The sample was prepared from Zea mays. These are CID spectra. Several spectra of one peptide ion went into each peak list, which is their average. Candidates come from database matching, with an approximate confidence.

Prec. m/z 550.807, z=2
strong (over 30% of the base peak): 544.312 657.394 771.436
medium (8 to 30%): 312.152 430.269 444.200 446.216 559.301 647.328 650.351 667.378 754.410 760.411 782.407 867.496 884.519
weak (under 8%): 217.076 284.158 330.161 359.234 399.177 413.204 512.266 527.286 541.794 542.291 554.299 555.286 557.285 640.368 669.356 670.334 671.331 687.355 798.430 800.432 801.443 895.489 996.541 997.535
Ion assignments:
m/z 359.234: y3 +LAR
m/z 430.269: y4 +A
m/z 544.312: y5 +N
m/z 657.394: y6 +I
m/z 771.436: y7 +N
m/z 884.519: y8 +L
m/z 217.076: b2 +DT
m/z 330.161: b3 +L
m/z 444.200: b4 +N
m/z 557.285: b5 +I
m/z 671.331: b6 +N
m/z 527.286: y5-17
m/z 640.368: y6-17
m/z 754.410: y7-17
m/z 867.496: y8-17
m/z 312.152: b3-18
m/z 541.794: p-18^2+
m/z 413.204: NINA internal
Interpretation: DTLNINALAR
Posterior probability: 0.99
Runners-up: -
Mods: none | Elemental formula: C46H81N15O16 | Intensity explained: 68% | Backbone bonds with an ion: 6 of 9